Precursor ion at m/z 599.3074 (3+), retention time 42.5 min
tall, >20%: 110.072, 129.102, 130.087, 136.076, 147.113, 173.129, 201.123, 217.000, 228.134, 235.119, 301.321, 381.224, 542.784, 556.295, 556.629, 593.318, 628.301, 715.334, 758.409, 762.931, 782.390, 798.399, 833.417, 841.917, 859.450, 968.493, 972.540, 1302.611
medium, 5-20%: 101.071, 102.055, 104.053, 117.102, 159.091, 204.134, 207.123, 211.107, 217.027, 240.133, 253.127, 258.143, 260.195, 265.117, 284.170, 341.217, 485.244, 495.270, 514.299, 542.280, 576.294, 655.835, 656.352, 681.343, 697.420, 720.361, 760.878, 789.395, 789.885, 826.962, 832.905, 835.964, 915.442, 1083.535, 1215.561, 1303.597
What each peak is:
m/z 147.11: y1
m/z 284.17: y2
m/z 381.22: y3
m/z 495.27: y4
m/z 681.34: y5
m/z 782.39: y6
m/z 968.49: y8
m/z 1083.54: y9
m/z 655.84: y11++
m/z 720.36: y12++
m/z 798.40: y14++
m/z 841.92: y15++
m/z 201.12: b2
m/z 258.14: b3
m/z 915.44: b9
m/z 129.10: y1-H2O
m/z 130.09: y1-NH3
m/z 760.88: y13-H2O++
m/z 789.40: y14-H2O++
m/z 789.89: y14-NH3++
m/z 832.91: y15-H2O++
m/z 833.42: y15-NH3++
m/z 240.13: b3-H2O
m/z 173.13: a2
m/z 207.12: internal PH-CO
m/z 235.12: internal PH
m/z 102.06: imm E
m/z 110.07: imm H
m/z 159.09: imm W
Best candidate: LSGVERAN[Deamidated]SVTWNPHK
How sure: 0.95
PTMs: deamidation on N8 | Elemental formula: C78H122N24O25 | Error: -0.5 ppm | Explained intensity: 52% | Bonds covered: 14 of 15 | Protein match: Glutamate decarboxylase 2 (Gad2, P48320) | Measured neutral mass: 1794.900 Da

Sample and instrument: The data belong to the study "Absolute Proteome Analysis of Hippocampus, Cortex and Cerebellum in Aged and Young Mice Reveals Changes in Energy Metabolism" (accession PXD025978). Sample from Mus musculus. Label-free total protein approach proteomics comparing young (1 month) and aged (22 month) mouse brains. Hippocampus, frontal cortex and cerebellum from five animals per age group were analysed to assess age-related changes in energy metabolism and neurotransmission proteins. Sample conditions: strain: C57BL/10J; extract: SDS lysate, MED FASP LysC and trypsin digest. The proteins were cleaved with trypsin. Instrument used: Q Exactive HF. Fragmentation used: HCD.